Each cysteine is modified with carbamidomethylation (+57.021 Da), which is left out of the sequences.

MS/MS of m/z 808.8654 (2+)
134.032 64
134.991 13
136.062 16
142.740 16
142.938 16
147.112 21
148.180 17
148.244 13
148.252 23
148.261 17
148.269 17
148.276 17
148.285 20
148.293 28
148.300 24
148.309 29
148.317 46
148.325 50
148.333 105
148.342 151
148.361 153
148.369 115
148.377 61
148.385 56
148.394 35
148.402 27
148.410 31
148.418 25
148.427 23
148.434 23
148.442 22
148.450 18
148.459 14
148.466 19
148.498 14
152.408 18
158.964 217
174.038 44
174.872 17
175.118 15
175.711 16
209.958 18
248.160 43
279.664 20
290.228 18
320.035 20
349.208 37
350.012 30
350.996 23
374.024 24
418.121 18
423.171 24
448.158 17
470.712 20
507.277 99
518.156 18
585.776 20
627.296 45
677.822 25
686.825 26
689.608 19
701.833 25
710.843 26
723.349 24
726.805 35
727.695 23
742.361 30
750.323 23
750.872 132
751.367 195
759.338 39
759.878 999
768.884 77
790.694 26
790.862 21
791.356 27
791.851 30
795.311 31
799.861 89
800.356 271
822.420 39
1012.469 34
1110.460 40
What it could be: unidentified

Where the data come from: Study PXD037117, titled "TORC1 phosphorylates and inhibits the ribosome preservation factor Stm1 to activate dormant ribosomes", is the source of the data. Organisms in this study: Saccharomyces cerevisiae and Homo sapiens. Conditions of this sample: extract: phosphopeptides (Fe(III)-IMAC enrichment). Acquired on Orbitrap Fusion Lumos.